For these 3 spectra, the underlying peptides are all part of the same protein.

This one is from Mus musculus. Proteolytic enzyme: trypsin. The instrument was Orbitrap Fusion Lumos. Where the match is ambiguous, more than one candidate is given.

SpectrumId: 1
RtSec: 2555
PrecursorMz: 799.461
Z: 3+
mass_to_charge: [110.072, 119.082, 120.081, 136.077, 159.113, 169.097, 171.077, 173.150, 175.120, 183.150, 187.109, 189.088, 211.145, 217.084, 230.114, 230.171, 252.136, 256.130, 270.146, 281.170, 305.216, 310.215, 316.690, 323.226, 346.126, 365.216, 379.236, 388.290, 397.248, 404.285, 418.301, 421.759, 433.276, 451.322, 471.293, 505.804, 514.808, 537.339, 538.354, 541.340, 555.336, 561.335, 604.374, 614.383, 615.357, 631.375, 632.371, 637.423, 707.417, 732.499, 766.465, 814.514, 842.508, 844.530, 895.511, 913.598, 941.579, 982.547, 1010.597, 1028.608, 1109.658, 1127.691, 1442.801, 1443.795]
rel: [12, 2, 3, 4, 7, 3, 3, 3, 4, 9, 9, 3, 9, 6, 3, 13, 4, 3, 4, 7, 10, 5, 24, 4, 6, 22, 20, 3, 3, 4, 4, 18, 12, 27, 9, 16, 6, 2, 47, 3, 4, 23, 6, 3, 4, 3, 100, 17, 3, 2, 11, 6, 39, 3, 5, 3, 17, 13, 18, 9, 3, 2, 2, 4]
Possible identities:
  [TMTpro]-QQAPLVSVSTVSEEVSK[TMTpro] 99%
Peak identities: 632.371 -> b3, 538.354 -> y2, 842.508 -> b5, 451.322 -> y1, 561.335 -> b2, 1010.597 -> b7-H2O, 637.423 -> y3, 941.579 -> b6, 982.547 -> y6, 433.276 -> b1, 766.465 -> y4, 305.216 -> intact tag, 211.145 -> int. PL, 187.109 -> int. VS, 183.150 -> int. PL-CO, 1028.608 -> b7, 159.113 -> int. VS-CO, 604.374 -> a3, 346.126 -> int. SEE, 814.514 -> a5, 217.084 -> int. SE, 895.511 -> y5, 310.215 -> int. PLV, 397.248 -> int. PLVS, 189.088 -> int. ST, 171.077 -> int. ST-H2O, 169.097 -> int. AP

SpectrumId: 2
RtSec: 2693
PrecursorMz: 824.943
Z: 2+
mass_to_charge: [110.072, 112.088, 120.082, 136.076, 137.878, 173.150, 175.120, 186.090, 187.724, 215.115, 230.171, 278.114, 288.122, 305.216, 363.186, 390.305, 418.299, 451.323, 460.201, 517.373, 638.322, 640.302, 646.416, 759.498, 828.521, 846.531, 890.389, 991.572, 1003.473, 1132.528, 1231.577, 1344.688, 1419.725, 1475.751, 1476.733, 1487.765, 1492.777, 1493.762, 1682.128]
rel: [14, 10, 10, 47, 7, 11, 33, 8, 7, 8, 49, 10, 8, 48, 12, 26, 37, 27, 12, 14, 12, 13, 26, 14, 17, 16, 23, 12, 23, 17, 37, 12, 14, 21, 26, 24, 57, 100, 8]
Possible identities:
  [TMTpro]-IVEISYYNMGR 99%
Peak identities: 305.216 -> intact tag, 136.076 -> imm. Y, 1231.577 -> y10, 418.299 -> b1, 175.120 -> y1, 390.305 -> a1, 646.416 -> b3, 1003.473 -> y8, 890.389 -> y7, 1132.528 -> y9, 828.521 -> b5-H2O, 846.531 -> b5, 759.498 -> b4, 517.373 -> b2, 460.201 -> y4-NH3, 363.186 -> y3, 112.088 -> imm. R-NH3, 278.114 -> int. YN, 215.115 -> y2-NH3

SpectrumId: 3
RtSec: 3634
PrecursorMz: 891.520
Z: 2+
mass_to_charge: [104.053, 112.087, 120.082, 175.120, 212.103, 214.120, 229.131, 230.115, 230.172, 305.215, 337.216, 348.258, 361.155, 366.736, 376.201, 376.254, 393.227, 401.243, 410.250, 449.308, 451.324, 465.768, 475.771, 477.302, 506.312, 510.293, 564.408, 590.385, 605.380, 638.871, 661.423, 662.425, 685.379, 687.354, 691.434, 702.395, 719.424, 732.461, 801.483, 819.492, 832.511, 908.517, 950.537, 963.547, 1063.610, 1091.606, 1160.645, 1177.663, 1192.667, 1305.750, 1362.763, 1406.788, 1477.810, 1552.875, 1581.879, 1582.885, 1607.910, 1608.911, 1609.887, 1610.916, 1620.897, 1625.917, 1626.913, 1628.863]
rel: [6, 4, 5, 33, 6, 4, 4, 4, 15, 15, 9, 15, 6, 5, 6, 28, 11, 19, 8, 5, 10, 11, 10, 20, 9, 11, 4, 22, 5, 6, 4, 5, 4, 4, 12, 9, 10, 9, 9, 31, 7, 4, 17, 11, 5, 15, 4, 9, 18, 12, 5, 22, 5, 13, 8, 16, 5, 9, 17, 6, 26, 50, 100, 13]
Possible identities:
  [TMTpro]-ATLTQMLNVIFAR 99%
Peak identities: 175.120 -> y1, 819.492 -> b5, 376.254 -> b1, 1406.788 -> y12, 590.385 -> b3, 477.302 -> b2, 1192.667 -> y10, 950.537 -> b6, 348.258 -> a1, 305.215 -> intact tag, 1091.606 -> y9, 691.434 -> b4, 1305.750 -> y11, 963.547 -> y8, 393.227 -> y3, 719.424 -> y6, 1177.663 -> b8, 801.483 -> b5-H2O, 1608.911 -> b12 isotope, 506.312 -> y4, 702.395 -> y6-NH3, 832.511 -> y7, 104.053 -> imm. M, 361.155 -> int. TQM, 212.103 -> int. TQ-H2O, 376.201 -> y3-NH3, 1063.610 -> b7, 1607.910 -> b12, 449.308 -> a2, 605.380 -> y5, 120.082 -> imm. F, 112.087 -> imm. R-NH3, 230.115 -> int. TQ, 214.120 -> int. NV, 229.131 -> y2-NH3, 1160.645 -> b8-NH3

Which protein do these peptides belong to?
Brefeldin A-inhibited guanine nucleotide-exchange protein 1 (Arfgef1, G3X9K3).